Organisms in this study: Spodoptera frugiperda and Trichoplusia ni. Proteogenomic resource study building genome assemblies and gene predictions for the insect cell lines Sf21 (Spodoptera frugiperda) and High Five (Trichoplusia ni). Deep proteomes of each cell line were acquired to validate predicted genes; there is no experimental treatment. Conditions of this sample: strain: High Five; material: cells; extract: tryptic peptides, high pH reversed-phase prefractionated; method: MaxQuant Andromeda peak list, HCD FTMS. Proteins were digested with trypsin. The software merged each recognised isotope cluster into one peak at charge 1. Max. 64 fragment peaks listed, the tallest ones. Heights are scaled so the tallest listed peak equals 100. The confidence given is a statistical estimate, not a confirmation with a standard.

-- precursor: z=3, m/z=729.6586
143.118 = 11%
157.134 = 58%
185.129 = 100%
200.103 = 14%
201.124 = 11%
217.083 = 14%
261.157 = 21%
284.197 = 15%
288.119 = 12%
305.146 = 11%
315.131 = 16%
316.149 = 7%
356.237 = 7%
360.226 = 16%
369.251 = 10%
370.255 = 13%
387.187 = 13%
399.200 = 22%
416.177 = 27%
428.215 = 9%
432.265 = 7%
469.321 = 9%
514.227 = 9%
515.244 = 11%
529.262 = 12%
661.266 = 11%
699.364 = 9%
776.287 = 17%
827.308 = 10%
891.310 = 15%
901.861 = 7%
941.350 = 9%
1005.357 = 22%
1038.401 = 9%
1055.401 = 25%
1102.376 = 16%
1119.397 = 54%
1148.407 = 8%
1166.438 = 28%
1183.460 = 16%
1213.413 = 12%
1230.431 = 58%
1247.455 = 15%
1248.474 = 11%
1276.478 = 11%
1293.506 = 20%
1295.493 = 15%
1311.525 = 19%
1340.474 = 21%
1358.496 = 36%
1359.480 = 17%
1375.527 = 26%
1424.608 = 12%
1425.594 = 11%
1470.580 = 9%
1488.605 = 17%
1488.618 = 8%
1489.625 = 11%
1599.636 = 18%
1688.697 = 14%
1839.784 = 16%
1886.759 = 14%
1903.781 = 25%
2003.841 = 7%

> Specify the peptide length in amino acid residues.
Its length is 19 residues.

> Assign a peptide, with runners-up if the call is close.
IAVTDAQLQQNNDDM[Oxidation]DHDK
Estimated confidence: 99%
Next best: n/a

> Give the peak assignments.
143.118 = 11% [?]
157.134 = 58% [a2]
185.129 = 100% [b2]
200.103 = 14% [y3^2]
201.124 = 11% [internal VT]
217.083 = 14% [internal TD]
261.157 = 21% [?]
284.197 = 15% [b3]
288.119 = 12% [internal TDA]
305.146 = 11% [?]
315.131 = 16% [internal DAQ]
316.149 = 7% [internal VTD]
356.237 = 7% [?]
360.226 = 16% [?]
369.251 = 10% [?]
370.255 = 13% [?]
387.187 = 13% [internal AVTD]
399.200 = 22% [y3]
416.177 = 27% [internal TDAQ]
428.215 = 9% [internal DAQL]
432.265 = 7% [?]
469.321 = 9% [?]
514.227 = 9% [y4]
515.244 = 11% [?]
529.262 = 12% [?]
661.266 = 11% [y5]
699.364 = 9% [b7]
776.287 = 17% [y6]
827.308 = 10% [?]
891.310 = 15% [y7]
901.861 = 7% [y15^2]
941.350 = 9% [?]
1005.357 = 22% [y8]
1038.401 = 9% [?]
1055.401 = 25% [y9-CH4SO]
1102.376 = 16% [y9-NH3]
1119.397 = 54% [y9]
1148.407 = 8% [?]
1166.438 = 28% [?]
1183.460 = 16% [y10-CH4SO]
1213.413 = 12% [?]
1230.431 = 58% [y10-NH3]
1247.455 = 15% [y10]
1248.474 = 11% [?]
1276.478 = 11% [?]
1293.506 = 20% [?]
1295.493 = 15% [?]
1311.525 = 19% [y11-CH4SO]
1340.474 = 21% [?]
1358.496 = 36% [y11-NH3]
1359.480 = 17% [?]
1375.527 = 26% [y11]
1424.608 = 12% [y12-CH4SO]
1425.594 = 11% [?]
1470.580 = 9% [y12-H2O]
1488.605 = 17% [y12]
1488.618 = 8% [?]
1489.625 = 11% [?]
1599.636 = 18% [y13-NH3]
1688.697 = 14% [?]
1839.784 = 16% [y16-CH4SO]
1886.759 = 14% [y16-NH3]
1903.781 = 25% [y16]
2003.841 = 7% [?]

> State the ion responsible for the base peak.
The ion b2 accounts for m/z 185.129: the first 2 residues (IA), charge 1+.

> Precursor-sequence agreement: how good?
Since the calculated m/z is 729.6588, the error works out to -0.3 ppm.

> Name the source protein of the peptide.
E1 ubiquitin-activating enzyme (LOC113501820, A0A7E5WEQ8, Trichoplusia ni), residues 795 to 813.

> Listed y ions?
y3, y4, y5, y6, y7, y8, y9, y10, y11, y12, y15 and y16.